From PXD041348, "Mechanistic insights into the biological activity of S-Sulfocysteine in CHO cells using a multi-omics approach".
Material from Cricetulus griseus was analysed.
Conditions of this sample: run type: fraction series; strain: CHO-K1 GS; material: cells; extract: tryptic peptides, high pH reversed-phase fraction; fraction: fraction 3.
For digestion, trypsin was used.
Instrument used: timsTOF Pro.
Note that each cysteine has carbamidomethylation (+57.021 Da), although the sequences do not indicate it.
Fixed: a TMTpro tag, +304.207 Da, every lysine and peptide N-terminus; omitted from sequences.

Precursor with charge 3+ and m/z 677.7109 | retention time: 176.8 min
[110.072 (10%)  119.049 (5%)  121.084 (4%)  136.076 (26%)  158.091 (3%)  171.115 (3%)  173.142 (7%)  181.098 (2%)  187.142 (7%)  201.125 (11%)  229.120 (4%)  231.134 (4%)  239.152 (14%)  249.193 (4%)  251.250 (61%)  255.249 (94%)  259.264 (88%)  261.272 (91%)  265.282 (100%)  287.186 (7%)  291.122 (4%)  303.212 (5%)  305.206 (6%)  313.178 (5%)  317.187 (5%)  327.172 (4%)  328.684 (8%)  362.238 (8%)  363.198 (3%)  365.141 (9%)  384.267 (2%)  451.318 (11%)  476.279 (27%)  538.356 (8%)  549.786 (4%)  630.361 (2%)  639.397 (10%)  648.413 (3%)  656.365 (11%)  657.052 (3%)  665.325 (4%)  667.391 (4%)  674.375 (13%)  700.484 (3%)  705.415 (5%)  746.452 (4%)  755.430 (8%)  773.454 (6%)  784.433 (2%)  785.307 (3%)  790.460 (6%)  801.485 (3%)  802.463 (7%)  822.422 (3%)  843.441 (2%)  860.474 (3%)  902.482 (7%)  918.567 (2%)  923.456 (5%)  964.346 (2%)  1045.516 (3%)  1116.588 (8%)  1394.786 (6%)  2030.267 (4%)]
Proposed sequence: GNPTVEVDLYTSK
P(correct): 99%
Alternatives: nothing close
Modifications: only the fixed ones; Formula: C78[13C]14H149N17[15N]4O29; Monoisotopic mass: 2030.1181 Da; Error: -3.6 ppm; Backbone bonds with an ion: 10 of 12; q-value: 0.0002; Neutral mass: 2030.111 Da
Identified fragments: b2 (476.28), immonium Y (136.08), b4 (674.38), b4-H2O (656.37), y1 (451.32), y3 (639.40), b1 (362.24), y2 (538.36), b5-H2O (755.43), b8 (1116.59), b6 (902.48), y4 (802.46), b5 (773.45)